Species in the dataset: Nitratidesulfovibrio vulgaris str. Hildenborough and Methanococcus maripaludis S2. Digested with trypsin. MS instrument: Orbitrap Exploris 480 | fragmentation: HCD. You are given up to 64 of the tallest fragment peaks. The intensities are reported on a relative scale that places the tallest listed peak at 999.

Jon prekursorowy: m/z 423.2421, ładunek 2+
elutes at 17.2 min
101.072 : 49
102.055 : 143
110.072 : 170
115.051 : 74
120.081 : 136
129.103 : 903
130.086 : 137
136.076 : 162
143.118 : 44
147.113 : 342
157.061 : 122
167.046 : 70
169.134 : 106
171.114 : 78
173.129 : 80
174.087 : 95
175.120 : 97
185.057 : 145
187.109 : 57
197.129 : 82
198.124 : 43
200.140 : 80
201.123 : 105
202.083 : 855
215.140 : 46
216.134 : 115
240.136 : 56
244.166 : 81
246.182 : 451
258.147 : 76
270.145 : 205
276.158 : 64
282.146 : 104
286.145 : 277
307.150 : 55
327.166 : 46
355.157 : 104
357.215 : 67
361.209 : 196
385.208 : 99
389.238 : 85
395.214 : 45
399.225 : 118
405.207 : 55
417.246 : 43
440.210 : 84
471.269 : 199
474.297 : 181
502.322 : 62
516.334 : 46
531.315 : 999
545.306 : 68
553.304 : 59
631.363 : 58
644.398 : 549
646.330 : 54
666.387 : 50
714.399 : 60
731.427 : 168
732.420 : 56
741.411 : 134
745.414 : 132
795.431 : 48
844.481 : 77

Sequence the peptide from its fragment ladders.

Precursor m/z 423.2421 at 2+ works out to 844.470 Da neutral mass.

y series (read from the C-terminus; start 19.018, water plus a proton):
y1 147.113: +128.095 = K
y2 246.182: +99.069 = V
y3 361.209: +115.027 = D
y4 474.297: +113.088 = L/I
y5 531.315: +57.018 = G
y6 644.398: +113.083 = L/I
Taking the last y ion from MH+ leaves 201.08 = maybe N + S; order not shown

What the steps support is [201.08]LGLDVK; they leave the rest open. Leu and Ile weigh the same, so both are written L.

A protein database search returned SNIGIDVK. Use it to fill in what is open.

Gap 201.08 -> SN (201.075)
Its calculated mass is 844.465 Da, and the precursor gives 844.470.

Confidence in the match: 0.99
Ion assignments: 129.103 y1-18; 130.086 y1-17; 143.118 int. IG-28; 147.113 y1; 171.114 int. IG; 174.087 a2; 185.057 b2-17; 202.083 b2; 246.182 y2; 361.209 y3; 385.208 int. GIDV; 399.225 int. IGID; 474.297 y4; 531.315 y5; 644.398 y6; 741.411 y7-17
Probably co-isolated: ISKPVNEILEK/3 at m/z 423.92, with 201.123 b2; 276.158 y2; 389.238 y3; 502.322 y4; 745.414 y6; 844.481 y7